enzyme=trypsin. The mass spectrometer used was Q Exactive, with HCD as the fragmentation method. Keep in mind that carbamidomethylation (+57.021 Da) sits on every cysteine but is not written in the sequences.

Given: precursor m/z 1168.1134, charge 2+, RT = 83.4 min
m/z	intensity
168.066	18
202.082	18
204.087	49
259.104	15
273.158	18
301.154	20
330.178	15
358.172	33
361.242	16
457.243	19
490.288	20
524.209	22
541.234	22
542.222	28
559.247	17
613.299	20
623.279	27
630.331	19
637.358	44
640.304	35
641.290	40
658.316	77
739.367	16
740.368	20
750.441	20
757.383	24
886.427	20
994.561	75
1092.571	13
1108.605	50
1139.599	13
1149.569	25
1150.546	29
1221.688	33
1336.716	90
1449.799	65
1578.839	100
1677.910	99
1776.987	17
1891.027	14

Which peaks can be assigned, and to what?
202.082 is b3, 259.104 is GSN internal, 273.158 is a4, 301.154 is b4, 330.178 is a5, 358.172 is b5, 361.242 is y3, 490.288 is y4, 541.234 is b7-H2O, 542.222 is b7-NH3, 559.247 is b7, 637.358 is y5, 640.304 is b8-H2O, 641.290 is b8-NH3, 658.316 is b8, 739.367 is b9-H2O, 750.441 is y6, 757.383 is b9, 886.427 is b10, 994.561 is y8, 1108.605 is y9, 1221.688 is y10, 1336.716 is y11, 1449.799 is y12, 1578.839 is y13, 1677.910 is y14, 1776.987 is y15, 1891.027 is y16

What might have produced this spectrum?
1. SGGVGSNVVEIDINPFLFETLK, 99%

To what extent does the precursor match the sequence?
Computed m/z 1168.1126, giving +0.7 ppm error.

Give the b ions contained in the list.
b3, b4, b5, b7, b8, b9 and b10.

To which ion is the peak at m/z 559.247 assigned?
Assignment for m/z 559.247: b7, i.e. the first 7 residues (SGGVGSN), charge 1+.